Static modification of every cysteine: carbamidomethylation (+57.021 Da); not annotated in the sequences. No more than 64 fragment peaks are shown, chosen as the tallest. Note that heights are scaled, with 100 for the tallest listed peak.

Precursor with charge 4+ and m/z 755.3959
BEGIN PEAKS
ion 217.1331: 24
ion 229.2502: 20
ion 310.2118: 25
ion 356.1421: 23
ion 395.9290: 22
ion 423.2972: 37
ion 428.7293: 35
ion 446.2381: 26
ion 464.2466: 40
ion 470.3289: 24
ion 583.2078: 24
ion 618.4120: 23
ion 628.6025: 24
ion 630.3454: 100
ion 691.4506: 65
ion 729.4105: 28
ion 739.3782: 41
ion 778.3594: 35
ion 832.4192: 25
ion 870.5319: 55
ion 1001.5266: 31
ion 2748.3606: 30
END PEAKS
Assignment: TALQNAASVAALMLTTEVM[Oxidation]ITEIPEEKK - possible, 55%
Assigned peaks: 630.35 is y5 | 832.42 is y14^2 | 739.38 is b8-H2O | 356.14 is internal PEE

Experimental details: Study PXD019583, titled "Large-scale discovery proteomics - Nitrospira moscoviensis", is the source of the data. Species of origin: Nitrospira moscoviensis. For digestion, trypsin was used. Instrument of acquisition: Q Exactive.